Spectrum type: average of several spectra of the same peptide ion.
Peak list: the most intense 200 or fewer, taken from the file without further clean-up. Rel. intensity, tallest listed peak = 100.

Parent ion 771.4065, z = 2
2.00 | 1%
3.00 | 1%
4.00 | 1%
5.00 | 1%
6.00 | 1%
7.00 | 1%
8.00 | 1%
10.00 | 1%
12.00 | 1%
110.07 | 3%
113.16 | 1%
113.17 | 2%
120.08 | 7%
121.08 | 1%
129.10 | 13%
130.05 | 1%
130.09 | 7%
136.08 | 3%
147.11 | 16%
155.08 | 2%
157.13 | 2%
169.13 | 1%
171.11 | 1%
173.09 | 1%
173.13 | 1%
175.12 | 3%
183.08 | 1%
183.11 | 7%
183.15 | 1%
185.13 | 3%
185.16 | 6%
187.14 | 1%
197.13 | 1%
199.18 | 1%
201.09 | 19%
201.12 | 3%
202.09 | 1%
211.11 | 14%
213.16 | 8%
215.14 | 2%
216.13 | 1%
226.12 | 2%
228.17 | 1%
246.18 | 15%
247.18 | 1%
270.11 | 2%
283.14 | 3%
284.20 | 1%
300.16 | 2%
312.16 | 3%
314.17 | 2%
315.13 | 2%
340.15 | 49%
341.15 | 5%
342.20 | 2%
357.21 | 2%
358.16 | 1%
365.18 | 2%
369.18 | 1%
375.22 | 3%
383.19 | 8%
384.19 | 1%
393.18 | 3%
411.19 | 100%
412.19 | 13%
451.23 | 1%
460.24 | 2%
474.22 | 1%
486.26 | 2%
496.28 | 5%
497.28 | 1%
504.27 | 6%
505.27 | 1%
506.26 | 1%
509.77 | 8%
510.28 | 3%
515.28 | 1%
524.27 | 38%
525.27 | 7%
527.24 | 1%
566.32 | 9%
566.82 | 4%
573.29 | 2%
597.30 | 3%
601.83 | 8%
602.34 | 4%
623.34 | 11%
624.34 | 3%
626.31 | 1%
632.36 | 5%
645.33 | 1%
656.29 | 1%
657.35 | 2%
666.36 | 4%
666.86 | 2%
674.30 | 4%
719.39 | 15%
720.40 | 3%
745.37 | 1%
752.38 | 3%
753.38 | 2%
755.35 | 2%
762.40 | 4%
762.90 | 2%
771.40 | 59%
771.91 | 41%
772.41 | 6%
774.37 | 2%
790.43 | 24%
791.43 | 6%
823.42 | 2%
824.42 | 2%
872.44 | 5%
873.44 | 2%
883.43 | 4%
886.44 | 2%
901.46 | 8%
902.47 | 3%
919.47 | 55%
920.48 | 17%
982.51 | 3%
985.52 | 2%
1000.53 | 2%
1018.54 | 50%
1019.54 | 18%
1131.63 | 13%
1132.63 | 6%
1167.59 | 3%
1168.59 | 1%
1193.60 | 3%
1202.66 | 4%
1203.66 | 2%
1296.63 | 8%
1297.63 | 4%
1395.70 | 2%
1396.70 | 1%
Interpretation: Q[Gln->pyro-Glu]VEALVEASKEEVK
Estimated confidence: almost certain, 99%
Theoretical neutral mass: 1540.7985 Da
Peak labels: 411.19 -> b(4), 771.40 -> prec^2+, 919.47 -> y(8), 1018.54 -> y(9), 340.15 -> b(3), 771.91 -> prec^2+ 13C, 524.27 -> b(5), 790.43 -> y(7), 201.09 -> internal EA, 1019.54 -> y(9) 13C, 920.48 -> y(8) 13C, 147.11 -> y(1), 246.18 -> y(2), 719.39 -> y(6), 211.11 -> b(2), 1131.63 -> y(10), 412.19 -> b(4) 13C, 129.10 -> y(1)-18, 623.34 -> b(6), 566.32 -> y(10)^2+, 509.77 -> y(9)^2+, 601.83 -> y(11)^2+, 901.46 -> y(8)-18, 1296.63 -> b(12), 383.19 -> a(4), 213.16 -> internal LV, 130.09 -> y(1)-17, 183.11 -> a(2), 525.27 -> b(5) 13C, 791.43 -> y(7) 13C, 504.27 -> y(4), 1132.63 -> y(10) 13C, 185.16 -> internal LV-28, 772.41 -> prec^2+ 13C2, 341.15 -> b(3) 13C, 496.28 -> a(5), 632.36 -> y(5), 1297.63 -> b(12) 13C, 666.36 -> y(12)^2+, 602.34 -> y(11)^2+ 13C, 1202.66 -> y(11), 566.82 -> y(10)^2+ 13C, 762.40 -> prec-18^2+, 312.16 -> a(3), 720.40 -> y(6) 13C, 752.38 -> b(7), 510.28 -> y(9)^2+ 13C, 375.22 -> y(3), 393.18 -> b(4)-18, 902.47 -> y(8)-18 13C, 1167.59 -> b(11), 185.13 -> internal AL, 624.34 -> b(6) 13C, 486.26 -> y(4)-18, 1000.53 -> y(9)-18, 357.21 -> y(3)-18, 460.24 -> y(8)^2+, 762.90 -> prec-18^2+ 13C, 823.42 -> b(8), 666.86 -> y(12)^2+ 13C, 314.17 -> internal EAL, 157.13 -> internal AL-28, 1395.70 -> b(13), 1203.66 -> y(11) 13C, 300.16 -> internal VEA, 824.42 -> b(8) 13C, 753.38 -> b(7) 13C, 342.20 -> internal LVE, 657.35 -> y(12)-18^2+, 173.09 -> internal EA-28, 228.17 -> y(2)-18, 183.08 -> internal EA-18, 216.13 -> internal SK, 451.23 -> y(8)-18^2+, 202.09 -> internal EA 13C, 1168.59 -> b(11) 13C, 1396.70 -> b(13) 13C, 506.26 -> b(5)-18, 497.28 -> a(5) 13C, 247.18 -> y(2) 13C, 284.20 -> internal ALV, 474.22 -> internal SKEE, 384.19 -> a(4) 13C, 505.27 -> y(4) 13C, 358.16 -> internal EEV

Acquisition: Organism of origin: Escherichia coli. These are HCD spectra.